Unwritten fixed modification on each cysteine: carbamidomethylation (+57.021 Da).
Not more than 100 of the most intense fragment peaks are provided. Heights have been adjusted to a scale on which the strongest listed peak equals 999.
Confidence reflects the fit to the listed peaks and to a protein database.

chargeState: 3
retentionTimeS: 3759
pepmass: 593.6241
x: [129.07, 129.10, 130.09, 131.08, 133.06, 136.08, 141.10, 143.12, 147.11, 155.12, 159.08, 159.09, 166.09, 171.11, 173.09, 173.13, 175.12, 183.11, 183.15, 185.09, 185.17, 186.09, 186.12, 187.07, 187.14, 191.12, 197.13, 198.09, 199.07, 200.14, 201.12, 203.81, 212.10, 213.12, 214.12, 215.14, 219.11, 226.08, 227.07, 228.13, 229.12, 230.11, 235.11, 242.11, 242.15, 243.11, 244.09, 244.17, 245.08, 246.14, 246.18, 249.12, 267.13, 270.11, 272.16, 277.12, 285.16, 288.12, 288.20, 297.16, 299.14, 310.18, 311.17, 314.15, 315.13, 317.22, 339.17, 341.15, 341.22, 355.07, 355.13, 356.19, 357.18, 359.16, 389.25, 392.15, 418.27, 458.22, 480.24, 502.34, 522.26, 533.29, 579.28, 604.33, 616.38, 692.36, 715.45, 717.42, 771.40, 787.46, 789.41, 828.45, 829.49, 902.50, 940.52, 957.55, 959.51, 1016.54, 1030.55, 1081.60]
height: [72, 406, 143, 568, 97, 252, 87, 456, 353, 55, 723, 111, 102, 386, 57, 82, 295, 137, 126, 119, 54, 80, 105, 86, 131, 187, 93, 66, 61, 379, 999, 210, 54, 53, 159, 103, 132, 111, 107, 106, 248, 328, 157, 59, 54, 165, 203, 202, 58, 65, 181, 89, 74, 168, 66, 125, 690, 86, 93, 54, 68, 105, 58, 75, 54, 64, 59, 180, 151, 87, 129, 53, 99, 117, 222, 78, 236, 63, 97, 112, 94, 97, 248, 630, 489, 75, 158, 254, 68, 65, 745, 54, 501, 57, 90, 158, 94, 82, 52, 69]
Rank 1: SAAFEDQANQIADTAVK - almost certain, 98%
Modifications: none
Elemental formula: C75H119N21O29
Theoretical neutral mass: 1777.8483 Da
Error: +1.2 ppm
Matched intensity: 34%
Backbone bonds with an ion: 11 of 16
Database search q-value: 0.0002
Neutral mass: 1777.850 Da
Fragment annotation:
y4-17^2	201.12
b2	159.08
y6	604.33
a2	131.08
y1-18	129.10
y1	147.11
b3	230.11
y7	717.42
y4	418.27
y2	246.18
ADT-18 internal	270.11
y1-17	130.09
ADTA internal	359.16
y5	533.29
y9	959.51
ADT internal	288.12
FED internal	392.15
QAN internal	314.15
TAV internal	272.16
y3	317.22
DQA internal	315.13
y8-17	828.45
b3-18	212.10
NQI internal	356.19
y10	1030.55

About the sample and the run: Proteins were subjected to digestion with trypsin. Source instrument: Q Exactive.